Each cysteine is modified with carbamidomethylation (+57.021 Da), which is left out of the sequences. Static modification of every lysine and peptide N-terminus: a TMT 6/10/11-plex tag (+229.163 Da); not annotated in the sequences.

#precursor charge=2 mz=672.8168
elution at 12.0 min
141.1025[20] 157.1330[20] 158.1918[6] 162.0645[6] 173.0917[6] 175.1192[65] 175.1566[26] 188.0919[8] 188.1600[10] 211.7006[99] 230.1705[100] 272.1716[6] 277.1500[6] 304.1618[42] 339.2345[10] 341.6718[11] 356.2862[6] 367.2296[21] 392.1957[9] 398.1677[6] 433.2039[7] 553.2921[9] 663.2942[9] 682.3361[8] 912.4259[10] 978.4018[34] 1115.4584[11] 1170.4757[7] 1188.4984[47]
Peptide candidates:
  HGEETEEER (0.99)
Modifications: only the fixed ones
Explained intensity: 54%
Cleavages seen: 7 of 8
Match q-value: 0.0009
Protein: Secretogranin-1 (Chgb, P16014)
Protein's organism: Mus musculus
Measured neutral mass: 1343.619 Da
Annotated peaks:
| m/z | ion |
|---|---|
| 175.1192 | y_1 |
| 230.1705 | intact tag |
| 304.1618 | y_2 |
| 339.2345 | a_1 |
| 341.6718 | b_4^2+ |
| 367.2296 | b_1 |
| 392.1957 | b_5^2+ |
| 433.2039 | y_3 |
| 553.2921 | b_3 |
| 663.2942 | y_5 |
| 682.3361 | b_4 |
| 912.4259 | b_6 |
| 978.4018 | y_8 |

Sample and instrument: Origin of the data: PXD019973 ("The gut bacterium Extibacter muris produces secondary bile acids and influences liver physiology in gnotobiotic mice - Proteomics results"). The sample derives from Mus musculus. Conditions of this sample: material: liver. Digestion of the proteins employed trypsin. Acquisition was done on Q Exactive HF.